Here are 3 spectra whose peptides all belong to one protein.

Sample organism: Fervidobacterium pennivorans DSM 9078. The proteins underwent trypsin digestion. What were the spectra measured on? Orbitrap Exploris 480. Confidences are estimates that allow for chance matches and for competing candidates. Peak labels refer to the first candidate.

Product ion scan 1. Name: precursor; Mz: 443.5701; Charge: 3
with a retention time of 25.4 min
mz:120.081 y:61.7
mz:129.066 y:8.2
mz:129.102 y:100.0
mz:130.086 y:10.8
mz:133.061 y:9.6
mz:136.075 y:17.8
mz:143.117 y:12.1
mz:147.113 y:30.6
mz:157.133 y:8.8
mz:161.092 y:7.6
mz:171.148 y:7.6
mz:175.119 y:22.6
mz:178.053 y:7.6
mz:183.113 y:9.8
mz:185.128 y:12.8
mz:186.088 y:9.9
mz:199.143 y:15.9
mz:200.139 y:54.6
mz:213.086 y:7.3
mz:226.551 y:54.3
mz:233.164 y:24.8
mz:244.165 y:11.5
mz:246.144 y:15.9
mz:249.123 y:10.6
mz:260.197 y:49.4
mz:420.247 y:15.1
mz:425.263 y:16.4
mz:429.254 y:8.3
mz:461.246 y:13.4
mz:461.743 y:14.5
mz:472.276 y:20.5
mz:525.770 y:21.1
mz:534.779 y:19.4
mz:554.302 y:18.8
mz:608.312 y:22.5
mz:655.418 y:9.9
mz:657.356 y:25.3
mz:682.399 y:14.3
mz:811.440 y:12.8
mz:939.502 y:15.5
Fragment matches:
175.12,y1 +R
425.26,y3 +HL
554.30,y4 +E
682.40,y5 +K
811.44,y6 +E
939.50,y7 +Q
534.78,y8^2 +E
608.31,y9^2 +F
461.25,y7-H2O^2
461.74,y7-NH3^2
525.77,y8-H2O^2
233.16,a2
120.08,imm F
Peptide call: LFEQEKEHLR (99%)

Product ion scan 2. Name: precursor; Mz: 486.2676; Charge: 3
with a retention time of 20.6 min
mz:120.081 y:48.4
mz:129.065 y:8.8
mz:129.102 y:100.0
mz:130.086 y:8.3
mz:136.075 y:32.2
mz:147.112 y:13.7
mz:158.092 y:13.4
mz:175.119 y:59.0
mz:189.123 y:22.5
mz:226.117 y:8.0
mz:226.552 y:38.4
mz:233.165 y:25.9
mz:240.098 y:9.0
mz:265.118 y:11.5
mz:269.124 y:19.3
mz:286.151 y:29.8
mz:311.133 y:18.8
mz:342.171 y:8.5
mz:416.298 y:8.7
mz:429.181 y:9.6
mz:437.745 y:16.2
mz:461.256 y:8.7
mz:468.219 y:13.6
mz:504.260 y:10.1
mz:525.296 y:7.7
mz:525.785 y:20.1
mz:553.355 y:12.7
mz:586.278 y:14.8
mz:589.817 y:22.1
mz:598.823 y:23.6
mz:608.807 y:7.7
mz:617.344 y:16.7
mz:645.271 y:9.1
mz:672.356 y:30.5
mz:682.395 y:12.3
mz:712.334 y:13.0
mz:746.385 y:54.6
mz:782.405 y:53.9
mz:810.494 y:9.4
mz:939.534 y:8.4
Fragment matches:
147.11,y1 +K
416.30,y3 +LR
553.36,y4 +H
682.40,y5 +E
810.49,y6 +K
939.53,y7 +E
598.82,y9^2 +EQ
672.36,y10^2 +F
129.10,y1-H2O
130.09,y1-NH3
525.30,y8-H2O^2
525.79,y8-NH3^2
589.82,y9-H2O^2
233.17,a2
120.08,imm F
Peptide call: LFEQEKEHLRK (99%)

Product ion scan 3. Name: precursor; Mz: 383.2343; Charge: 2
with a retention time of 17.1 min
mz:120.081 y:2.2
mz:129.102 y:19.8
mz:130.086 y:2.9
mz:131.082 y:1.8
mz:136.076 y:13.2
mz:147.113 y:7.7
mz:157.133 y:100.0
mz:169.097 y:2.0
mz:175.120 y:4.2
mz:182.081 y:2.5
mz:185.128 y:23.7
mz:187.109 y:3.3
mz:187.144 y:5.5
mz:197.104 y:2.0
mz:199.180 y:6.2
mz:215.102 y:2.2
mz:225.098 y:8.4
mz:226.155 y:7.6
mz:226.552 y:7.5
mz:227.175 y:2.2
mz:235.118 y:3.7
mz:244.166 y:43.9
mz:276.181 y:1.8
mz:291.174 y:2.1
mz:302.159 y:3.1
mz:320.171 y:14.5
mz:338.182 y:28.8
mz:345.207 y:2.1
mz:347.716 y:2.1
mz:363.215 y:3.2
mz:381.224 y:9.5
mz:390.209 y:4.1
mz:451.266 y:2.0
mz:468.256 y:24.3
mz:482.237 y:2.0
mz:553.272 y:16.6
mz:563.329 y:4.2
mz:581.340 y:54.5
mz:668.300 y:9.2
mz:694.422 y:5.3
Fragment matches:
147.11,y1 +K
244.17,y2 +P
381.22,y3 +H
468.26,y4 +S
581.34,y5 +L
291.17,y5^2
694.42,y6 +L
347.72,y6^2
185.13,b2 +AL
129.10,y1-H2O
130.09,y1-NH3
226.16,y2-H2O
363.22,y3-H2O
563.33,y5-H2O
157.13,a2
197.10,int SH-CO
199.18,int LL-CO
225.10,int SH
227.18,int LL
235.12,int HP
320.17,int LSH-H2O
338.18,int LSH
451.27,int LLSH
Peptide call: ALLSHPK (99%)

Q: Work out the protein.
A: Sugar phosphate isomerase/epimerase (Ferpe_1702, H9UE16).

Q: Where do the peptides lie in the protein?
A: LFEQEKEHLR (47-56), LFEQEKEHLRK (47-57), ALLSHPK (112-118).

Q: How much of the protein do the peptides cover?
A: Sequence coverage is 8% (18 of 225 residues).